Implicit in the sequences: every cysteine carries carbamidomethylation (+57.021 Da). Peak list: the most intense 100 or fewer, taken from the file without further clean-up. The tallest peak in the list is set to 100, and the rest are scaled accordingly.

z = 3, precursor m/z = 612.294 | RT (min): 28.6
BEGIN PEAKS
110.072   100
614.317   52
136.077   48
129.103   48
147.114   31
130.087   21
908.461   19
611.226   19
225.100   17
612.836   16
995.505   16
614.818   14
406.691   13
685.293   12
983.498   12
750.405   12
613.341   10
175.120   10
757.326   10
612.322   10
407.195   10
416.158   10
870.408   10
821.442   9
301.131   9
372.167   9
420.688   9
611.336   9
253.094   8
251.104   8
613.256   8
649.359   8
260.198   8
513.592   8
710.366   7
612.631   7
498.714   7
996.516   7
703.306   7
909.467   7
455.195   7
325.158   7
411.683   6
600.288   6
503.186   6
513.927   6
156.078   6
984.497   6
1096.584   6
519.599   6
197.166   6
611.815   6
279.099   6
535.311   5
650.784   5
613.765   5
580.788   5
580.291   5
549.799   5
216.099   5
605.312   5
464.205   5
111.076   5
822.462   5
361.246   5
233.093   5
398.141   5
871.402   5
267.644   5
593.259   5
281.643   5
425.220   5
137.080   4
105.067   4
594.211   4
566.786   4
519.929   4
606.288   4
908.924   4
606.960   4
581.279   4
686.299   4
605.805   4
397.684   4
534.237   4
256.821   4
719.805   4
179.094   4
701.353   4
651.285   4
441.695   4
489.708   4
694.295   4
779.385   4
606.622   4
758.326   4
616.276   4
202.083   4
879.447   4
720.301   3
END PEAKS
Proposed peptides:
- YDHSLSHSSATNSSTIK - 99%
Mods: none
Chemical formula: C76H119N23O30
Matched intensity: 54%
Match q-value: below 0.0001
Organism: Candida albicans
Measured neutral mass: 1833.860 Da
Order not fixed by the main ion series: Y1-D2
Annotation: immonium H 110.072; immonium H isotope 111.076; y1-H2O 129.103; y1-NH3 130.087; immonium Y 136.077; immonium Y isotope 137.080; y1 147.114; NS internal 202.083; TN internal 216.099; HS internal 225.100; a2 251.104; DH internal 253.094; y2 260.198; b2 279.099; y3 361.246; b7-H2O++ 411.683; b3 416.158; b7++ 420.688; HSLS internal 425.220; b8-H2O++ 455.195; b8++ 464.205; b9-H2O++ 498.714; b4 503.186; y15+++ 519.599; y15+++ isotope 519.929; b10-H2O++ 534.237; y5 535.311; y11++ 566.786; parent-H2O+++ 606.288; parent-H2O+++ isotope 606.622; parent-H2O+++ 2nd isotope 606.960; b5 616.276; y6 649.359; b12++ 650.784; b12++ isotope 651.285; b6-H2O 685.293; b6-H2O isotope 686.299; b13++ 694.295; y14-H2O++ 701.353; b6 703.306; y14++ 710.366; y7 750.405; y8 821.442; y10 995.505; y10 isotope 996.516
Probable second peptide in the scan: KLLINSEHDR, charge 2, m/z 612.84; its peaks: y1 175.120; y6 757.326; y7 870.408; y8 983.498; y9 1096.584

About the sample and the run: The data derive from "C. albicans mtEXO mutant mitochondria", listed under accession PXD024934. The specimen is from Candida albicans. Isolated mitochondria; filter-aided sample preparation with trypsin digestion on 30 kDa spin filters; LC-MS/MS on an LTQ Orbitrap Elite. Sample conditions: material: isolated mitochondria; extract: FASP trypsin digest. Proteolytic enzyme: trypsin. Data were collected with HCD fragmentation on LTQ Orbitrap Elite.